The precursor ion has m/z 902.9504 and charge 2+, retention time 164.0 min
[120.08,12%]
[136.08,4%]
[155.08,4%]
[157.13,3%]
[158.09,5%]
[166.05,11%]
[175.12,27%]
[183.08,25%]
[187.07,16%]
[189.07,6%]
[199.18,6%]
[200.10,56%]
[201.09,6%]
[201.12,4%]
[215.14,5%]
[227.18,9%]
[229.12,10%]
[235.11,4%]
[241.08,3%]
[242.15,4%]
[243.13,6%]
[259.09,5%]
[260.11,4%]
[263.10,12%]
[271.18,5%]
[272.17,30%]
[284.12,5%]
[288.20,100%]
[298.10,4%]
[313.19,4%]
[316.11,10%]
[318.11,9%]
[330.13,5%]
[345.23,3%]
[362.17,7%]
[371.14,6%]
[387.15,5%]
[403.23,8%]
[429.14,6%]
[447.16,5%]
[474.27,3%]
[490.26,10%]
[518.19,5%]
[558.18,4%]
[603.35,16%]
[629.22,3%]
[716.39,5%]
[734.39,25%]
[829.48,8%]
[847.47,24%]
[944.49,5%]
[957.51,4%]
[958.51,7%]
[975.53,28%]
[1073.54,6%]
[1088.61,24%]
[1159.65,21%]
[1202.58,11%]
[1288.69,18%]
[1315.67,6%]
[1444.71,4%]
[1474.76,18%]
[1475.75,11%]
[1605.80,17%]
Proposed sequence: AQMGEEALQLMLSDLR
Confidence in the match: confident
Mods: none | Formula: C75H129N21O26S2 | Monoisotopic mass: 1803.8859 Da | Precursor error: +0.2 ppm | Matched intensity: 74% | Backbone bonds with an ion: 13 of 15 | Organism: Proteus mirabilis
Peak annotations: 175.12 [y1 +R] | 288.20 [y2 +L] | 403.23 [y3 +D] | 490.26 [y4 +S] | 603.35 [y5 +L] | 734.39 [y6 +M] | 847.47 [y7 +L] | 975.53 [y8 +Q] | 1088.61 [y9 +L] | 1159.65 [y10 +A] | 1288.69 [y11 +E] | 1474.76 [y13 +GE] | 1605.80 [y14 +M] | 200.10 [b2 +AQ] | 158.09 [y1-NH3] | 271.18 [y2-NH3] | 957.51 [y8-H2O] | 958.51 [y8-NH3] | 183.08 [b2-NH3] | 371.14 [b4-NH3] | 629.22 [b6-NH3] | 187.07 [internal GE] | 189.07 [internal MG] | 201.09 [internal EA] | 201.12 [internal LS] | 229.12 [internal DL] | 241.08 [internal EE-H2O] | 242.15 [internal LQ] | 259.09 [internal EE] | 260.11 [internal QM] | 298.10 [internal GEE-H2O] | 313.19 [internal ALQ] | 316.11 [internal GEE] | 318.11 [internal MGE] | 330.13 [internal EEA] | 387.15 [internal GEEA] | 447.16 [internal MGEE]
Probably co-isolated: FDVEIEEDLIEEVAR (2+), giving 263.10 [b2] | 345.23 [y3] | 474.27 [y4] | 716.39 [y6] | 829.48 [y7] | 1315.67 [y11] | 1444.71 [y12]

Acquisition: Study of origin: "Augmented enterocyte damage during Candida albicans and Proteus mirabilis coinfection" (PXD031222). Organisms in this study: Candida albicans and Proteus mirabilis HI4320. Sample conditions: strain: HI4320; medium: KBM cell culture medium; treatment: none (unconditioned medium); time: 5 h. The protease here was trypsin. MS/MS acquired on Q Exactive HF.